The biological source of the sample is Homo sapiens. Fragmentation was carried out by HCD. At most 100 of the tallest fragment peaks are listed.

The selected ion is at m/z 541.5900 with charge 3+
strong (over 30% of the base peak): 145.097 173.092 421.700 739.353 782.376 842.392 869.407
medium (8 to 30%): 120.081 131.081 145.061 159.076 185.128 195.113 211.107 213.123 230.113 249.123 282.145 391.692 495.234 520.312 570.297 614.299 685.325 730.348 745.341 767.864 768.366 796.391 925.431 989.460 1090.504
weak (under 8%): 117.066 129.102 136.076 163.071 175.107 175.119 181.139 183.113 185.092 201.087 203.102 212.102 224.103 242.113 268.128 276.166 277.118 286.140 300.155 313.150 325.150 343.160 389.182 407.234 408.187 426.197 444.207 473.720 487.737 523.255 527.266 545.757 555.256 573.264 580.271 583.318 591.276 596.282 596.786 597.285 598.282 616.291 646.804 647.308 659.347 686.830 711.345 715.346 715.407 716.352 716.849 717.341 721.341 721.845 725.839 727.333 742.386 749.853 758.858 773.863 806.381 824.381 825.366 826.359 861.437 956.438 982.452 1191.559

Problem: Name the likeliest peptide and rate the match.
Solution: TAGTTTTFPMSNHTR
P(correct): 99%

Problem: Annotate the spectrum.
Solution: Imm-F at 120.081, int GT-CO at 131.081, a2 at 145.097, int GT at 159.076, b2 at 173.092, int TT-CO at 175.107, y1 at 175.119, int TT-H2O at 185.092, int TT at 203.102, b3-H2O at 212.102, b3 at 230.113, int TF at 249.123, y2 at 276.166, b4-H2O at 313.150, y7(2+) at 421.700, y8(2+) at 495.234, y4 at 527.266, y9(2+) at 545.757, y10(2+) at 596.282, y10(2+) iso1 at 596.786, y10(2+) iso2 at 597.285, y5 at 614.299, b7-H2O at 616.291, y11(2+) at 646.804, y11(2+) iso1 at 647.308, y13(2+) at 725.839, y6-H2O at 727.333, y6 at 745.341, y7-H2O at 824.381, y7-NH3 at 825.366, y7 at 842.392, y8 at 989.460, y9 at 1090.504, y10 at 1191.559

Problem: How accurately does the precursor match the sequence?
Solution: From the calculated m/z, 541.5912, an error of -2.3 ppm follows.

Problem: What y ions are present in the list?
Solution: y1, y2, y4, y5, y6, y7, y8, y9, y10, y11 and y13.